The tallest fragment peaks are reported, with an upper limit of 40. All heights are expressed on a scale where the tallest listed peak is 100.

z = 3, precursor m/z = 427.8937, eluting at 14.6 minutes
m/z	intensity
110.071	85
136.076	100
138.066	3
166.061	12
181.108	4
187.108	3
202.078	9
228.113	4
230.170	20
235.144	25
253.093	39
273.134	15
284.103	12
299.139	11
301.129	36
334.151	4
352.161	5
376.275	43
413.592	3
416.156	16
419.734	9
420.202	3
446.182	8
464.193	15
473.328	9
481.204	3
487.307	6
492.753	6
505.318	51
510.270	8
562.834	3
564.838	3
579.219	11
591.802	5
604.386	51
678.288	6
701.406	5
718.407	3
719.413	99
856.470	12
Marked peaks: 376.28 = y1 +K[+229.1629] | 505.32 = y2 +E | 604.39 = y3 +V | 719.41 = y4 +D | 856.47 = y5 +H | 510.27 = y6++ +Y | 591.80 = y7++ +Y | 678.29 = b5 | 487.31 = y2-H2O | 701.41 = y4-H2O | 419.73 = y5-H2O++ | 235.14 = a2 | 253.09 = HD internal | 273.13 = YH-CO internal | 301.13 = YH internal | 352.16 = HDV internal | 416.16 = YHD internal | 464.19 = YYH internal | 481.20 = HDVE internal | 579.22 = YYHD internal | 110.07 = immonium H | 136.08 = immonium Y | 230.17 = tag ion
Ranked matches:
- VYYHDVEK[+229.1629] (very high)
Calculated monoisotopic mass: 1280.6604 Da
Share of listed intensity explained: 87%
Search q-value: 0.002
Order taken from the database: none

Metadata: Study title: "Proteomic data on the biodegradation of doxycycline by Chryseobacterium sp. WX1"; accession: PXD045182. Sample species: Chryseobacterium sp. P567. Sample details: strain: WX1; material: cells; time: 24 h; medium: doxycycline degradation medium. Enzyme: trypsin. MS instrument: Orbitrap Exploris 480 | fragmentation: HCD.